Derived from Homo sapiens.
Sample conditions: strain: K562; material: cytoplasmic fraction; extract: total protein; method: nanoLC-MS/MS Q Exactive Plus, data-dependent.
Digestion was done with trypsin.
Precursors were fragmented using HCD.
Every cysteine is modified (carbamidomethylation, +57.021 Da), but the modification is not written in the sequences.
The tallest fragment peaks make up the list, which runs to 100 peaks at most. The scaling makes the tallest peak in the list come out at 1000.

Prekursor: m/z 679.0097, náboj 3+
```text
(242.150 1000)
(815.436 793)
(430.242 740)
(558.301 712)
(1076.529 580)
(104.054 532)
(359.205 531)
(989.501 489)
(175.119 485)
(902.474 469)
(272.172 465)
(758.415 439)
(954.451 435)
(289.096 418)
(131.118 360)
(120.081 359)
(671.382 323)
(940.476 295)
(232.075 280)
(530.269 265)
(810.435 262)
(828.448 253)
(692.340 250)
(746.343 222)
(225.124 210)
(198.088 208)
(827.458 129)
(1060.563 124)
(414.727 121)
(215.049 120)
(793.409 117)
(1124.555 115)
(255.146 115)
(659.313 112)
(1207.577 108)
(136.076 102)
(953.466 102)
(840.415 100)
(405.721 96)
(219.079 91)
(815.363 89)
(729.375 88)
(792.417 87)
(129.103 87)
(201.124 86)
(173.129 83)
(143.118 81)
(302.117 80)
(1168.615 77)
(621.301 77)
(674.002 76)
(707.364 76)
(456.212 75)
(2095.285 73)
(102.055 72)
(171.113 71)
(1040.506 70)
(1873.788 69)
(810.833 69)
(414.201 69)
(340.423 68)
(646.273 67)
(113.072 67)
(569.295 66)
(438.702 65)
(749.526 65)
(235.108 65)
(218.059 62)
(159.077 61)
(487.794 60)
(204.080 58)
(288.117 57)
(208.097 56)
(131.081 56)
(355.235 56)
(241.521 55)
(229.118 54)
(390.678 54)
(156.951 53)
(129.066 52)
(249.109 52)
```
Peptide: LQLDGSLTMSSSGSLQASPR, probability 99%
Modifications: none; Calculated mass: 2034.0052 Da; Precursor error: +1.0 ppm; Explained intensity: 58%; Source protein: Enhancer of mRNA-decapping protein 4 (EDC4, Q6P2E9); Taxon: Homo sapiens; Observed mass: 2034.007 Da; Residues whose order the peaks leave open: L1-Q2, D4-T8
Assigned peaks: Imm-M (104.05) | AS-CO internal (131.08) | AS internal (159.08) | SL-CO internal (173.13) | y(1) (175.12) | SL internal (201.12) | MS internal (219.08) | b(2)-NH3 (225.12) | LD internal (229.12) | b(2) (242.15) | y(2)-NH3 (255.15) | y(2) (272.17) | b(3) (355.24) | y(3) (359.21) | QLDG internal (414.20) | y(4) (430.24) | y(5) (558.30) | y(6) (671.38) | y(7) (758.42) | b(8)-H2O (810.44) | y(8) (815.44) | b(8) (828.45) | y(9) (902.47) | y(10) (989.50) | y(11) (1076.53) | y(12) (1207.58)